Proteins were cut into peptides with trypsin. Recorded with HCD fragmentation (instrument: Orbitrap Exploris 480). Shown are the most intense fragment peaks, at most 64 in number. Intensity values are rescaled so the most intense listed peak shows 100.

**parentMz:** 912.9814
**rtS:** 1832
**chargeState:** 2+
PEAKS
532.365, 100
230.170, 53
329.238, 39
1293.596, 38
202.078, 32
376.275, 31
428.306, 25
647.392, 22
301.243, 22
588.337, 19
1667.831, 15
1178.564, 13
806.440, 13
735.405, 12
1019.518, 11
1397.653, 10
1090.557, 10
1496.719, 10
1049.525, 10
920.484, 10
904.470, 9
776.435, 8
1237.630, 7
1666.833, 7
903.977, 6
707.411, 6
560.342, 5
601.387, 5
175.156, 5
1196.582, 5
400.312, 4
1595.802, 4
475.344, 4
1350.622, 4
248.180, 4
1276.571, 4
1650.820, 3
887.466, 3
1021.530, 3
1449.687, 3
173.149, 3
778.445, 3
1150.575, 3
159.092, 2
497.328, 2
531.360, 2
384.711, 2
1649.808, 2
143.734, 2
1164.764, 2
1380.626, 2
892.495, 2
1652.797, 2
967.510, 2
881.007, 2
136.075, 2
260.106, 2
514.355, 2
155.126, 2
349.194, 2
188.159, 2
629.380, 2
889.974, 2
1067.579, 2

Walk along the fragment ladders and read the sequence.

The precursor has m/z 912.9814 and charge 2+, which gives a neutral mass of 1823.948 Da.

Start at 19.018 (water plus a proton) and follow the y series from the C-terminus:
y1 376.275: +357.257 = K(+229.16)
y2 475.344: +99.069 = V
y3 532.365: +57.021 = G
y4 647.392: +115.027 = perhaps D
y5 776.435: +129.043 = E
y7 1019.518: +243.083 = a gap consistent with D + Q, or E + N, or G + W
y8 1090.557: +71.039 = A
y9 1237.630: +147.073 = F
y10 1397.653: +160.023 = C(+57.02)
y11 1496.719: +99.066 = V
What remains between the final y ion and the whole peptide (MH+)? 328.24 = V with the terminal +229.16

From a start of one proton (1.007), the b ions read from the N-terminal end:
b1 329.238: +328.231 = V with the terminal +229.16
b2 428.306: +99.068 = V
b3 588.337: +160.031 = C(+57.02)
b4 735.405: +147.068 = F
b5 806.440: +71.035 = A
b6 920.484: +114.044 = N
b7 1049.525: +129.041 = E
b8 1178.564: +129.039 = E
b9 1293.596: +115.032 = perhaps D
b10 1350.622: +57.026 = G
b11 1449.687: +99.065 = V
Delta (MH+ - H2O - last b): 357.26 = K(+229.16)

What the steps support is [TMT6plex]-VVC[Carbamidomethyl]FANEE<115.032>GVK[TMT6plex]; they leave the rest open.

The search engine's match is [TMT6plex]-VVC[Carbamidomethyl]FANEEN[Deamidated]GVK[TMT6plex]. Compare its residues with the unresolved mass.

115.032 = N[Deamidated] (calculated 115.027)
Its calculated mass is 1823.949 Da, and the precursor gives 1823.948.

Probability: 0.99
What each peak is: intact tag at 230.17, internal VC[Carbamidomethyl] at 260.11, a1 at 301.24, b1 at 329.24, y1 at 376.28, a2 at 400.31, b2 at 428.31, y2 at 475.34, y3-H2O at 514.36, y3 at 532.37, a3 at 560.34, b3 at 588.34, y4-H2O at 629.38, y4 at 647.39, a4 at 707.41, b4 at 735.41, y5 at 776.44, a5 at 778.45, b5 at 806.44, y6-H2O at 887.47, a6 at 892.50, precursor-H2O++ at 903.98, precursor-NH3++ at 904.47, b6 at 920.48, y7 at 1019.52, a7 at 1021.53, b7 at 1049.53, y8 at 1090.56, a8 at 1150.58, b8 at 1178.56, y9 at 1237.63, b9-NH3 at 1276.57, b9 at 1293.60, b10 at 1350.62, y10-NH3 at 1380.63, y10 at 1397.65, b11 at 1449.69, y11 at 1496.72